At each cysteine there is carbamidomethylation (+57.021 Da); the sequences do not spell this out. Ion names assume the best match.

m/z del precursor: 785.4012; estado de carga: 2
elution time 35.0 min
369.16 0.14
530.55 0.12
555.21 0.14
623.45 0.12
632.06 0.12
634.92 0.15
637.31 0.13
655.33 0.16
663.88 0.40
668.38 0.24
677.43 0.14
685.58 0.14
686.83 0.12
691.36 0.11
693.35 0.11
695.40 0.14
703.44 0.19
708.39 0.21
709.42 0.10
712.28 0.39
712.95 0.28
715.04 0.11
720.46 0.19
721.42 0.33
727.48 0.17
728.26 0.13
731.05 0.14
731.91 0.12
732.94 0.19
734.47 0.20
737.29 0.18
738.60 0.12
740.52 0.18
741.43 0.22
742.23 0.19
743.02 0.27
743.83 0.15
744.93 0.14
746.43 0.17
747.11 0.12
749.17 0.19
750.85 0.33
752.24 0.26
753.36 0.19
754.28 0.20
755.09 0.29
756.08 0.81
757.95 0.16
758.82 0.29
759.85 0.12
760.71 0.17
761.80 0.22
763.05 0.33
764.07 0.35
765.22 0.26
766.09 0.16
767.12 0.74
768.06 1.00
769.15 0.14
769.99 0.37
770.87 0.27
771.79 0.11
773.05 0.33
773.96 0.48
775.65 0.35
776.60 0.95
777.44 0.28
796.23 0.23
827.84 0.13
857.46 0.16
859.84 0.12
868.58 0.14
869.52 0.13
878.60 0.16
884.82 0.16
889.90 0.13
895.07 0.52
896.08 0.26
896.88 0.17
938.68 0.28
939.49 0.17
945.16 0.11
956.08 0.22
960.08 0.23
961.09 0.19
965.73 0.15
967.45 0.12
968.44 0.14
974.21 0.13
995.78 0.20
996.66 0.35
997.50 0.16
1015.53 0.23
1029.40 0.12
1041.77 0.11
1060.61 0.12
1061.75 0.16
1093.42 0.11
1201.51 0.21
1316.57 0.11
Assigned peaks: b3 = 369.16; b5 = 555.21; b6 = 668.38; b12 2+ = 712.28; precursor-H2O 2+ = 776.60; y8 = 1015.53; b9 = 1060.61; y10 = 1201.51; y11 = 1316.57
Leading candidate: RPDADLKTYFTDK
Match confidence: 95%
PTMs: none
Error: +2.8 ppm
Backbone bonds with an ion: 6 of 12
Species: Mus musculus
Precursor neutral mass: 1568.788 Da

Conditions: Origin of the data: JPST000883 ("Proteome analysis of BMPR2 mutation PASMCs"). The sample is from Mus musculus. The sample: material: pulmonary artery smooth muscle cells; treatment: hypoxia. The protease used was trypsin. Mass spectrometer: Orbitrap Fusion ETD. Fragment tolerance: 0.5 m/z.